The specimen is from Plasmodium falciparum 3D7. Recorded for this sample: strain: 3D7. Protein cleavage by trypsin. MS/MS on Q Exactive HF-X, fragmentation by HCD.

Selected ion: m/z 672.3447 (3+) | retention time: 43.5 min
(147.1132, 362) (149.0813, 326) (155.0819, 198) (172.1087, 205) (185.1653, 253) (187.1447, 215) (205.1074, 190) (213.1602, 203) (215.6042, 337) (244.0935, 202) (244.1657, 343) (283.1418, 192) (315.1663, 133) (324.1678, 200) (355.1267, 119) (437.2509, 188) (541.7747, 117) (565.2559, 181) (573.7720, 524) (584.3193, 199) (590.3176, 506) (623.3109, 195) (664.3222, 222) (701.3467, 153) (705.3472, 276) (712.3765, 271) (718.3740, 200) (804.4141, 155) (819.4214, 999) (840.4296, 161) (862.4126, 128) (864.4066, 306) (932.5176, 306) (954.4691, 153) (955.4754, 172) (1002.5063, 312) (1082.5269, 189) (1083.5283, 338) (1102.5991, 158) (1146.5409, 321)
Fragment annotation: y1 +K at 147.1132, y5 at 590.3176, y6 +Q at 718.3740, y7 +T at 819.4214, y8 +I at 932.5176, b3 +VSH at 324.1678, b4 +L at 437.2509, b5 +F at 584.3193, b6 +Q at 712.3765, b7 +Q at 840.4296, b8 +N at 954.4691, b9 +E at 1083.5283, y6-NH3 at 701.3467, internal SNI at 315.1663, b8 iso1 at 955.4754
First choice: VSHLFQQNEITQSNIEK [99%]
Modifications: none
Calculated monoisotopic mass: 2014.0120 Da
Error: +0.1 ppm
Share of listed intensity explained: 43%
From protein: Ribosome assembly protein 4, putative (PF3D7_1146000, Q8IHQ8)
Protein's organism: Plasmodium falciparum
Observed mass: 2014.012 Da